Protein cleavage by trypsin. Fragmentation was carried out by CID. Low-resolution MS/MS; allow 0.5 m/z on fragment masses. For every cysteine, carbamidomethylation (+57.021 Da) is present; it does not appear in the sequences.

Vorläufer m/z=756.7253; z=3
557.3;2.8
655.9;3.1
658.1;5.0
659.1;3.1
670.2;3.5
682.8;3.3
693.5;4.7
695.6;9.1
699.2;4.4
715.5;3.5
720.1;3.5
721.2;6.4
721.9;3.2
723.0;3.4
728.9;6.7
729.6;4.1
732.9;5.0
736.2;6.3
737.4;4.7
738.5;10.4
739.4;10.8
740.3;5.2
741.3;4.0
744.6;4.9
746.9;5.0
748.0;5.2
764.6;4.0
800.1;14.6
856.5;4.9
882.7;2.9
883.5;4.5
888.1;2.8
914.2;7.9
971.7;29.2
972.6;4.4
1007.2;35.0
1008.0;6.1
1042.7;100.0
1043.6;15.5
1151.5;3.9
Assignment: ALAADDLAAAATAAHEFLAIDAR 0.90
Modifications: none
Monoisotopic mass: 2267.1546 Da
Bonds covered: 10 of 22
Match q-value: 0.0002
Assigned peaks:
1042.7,y21^2+
1007.2,y20^2+
971.7,y19^2+
800.1,y16^2+
695.6,y21^3+
914.2,y18^2+
728.9,y14^2+
658.1,y12^2+
856.5,y17^2+
693.5,y13^2+
883.5,b10
764.6,y15^2+
670.2,b7
557.3,b6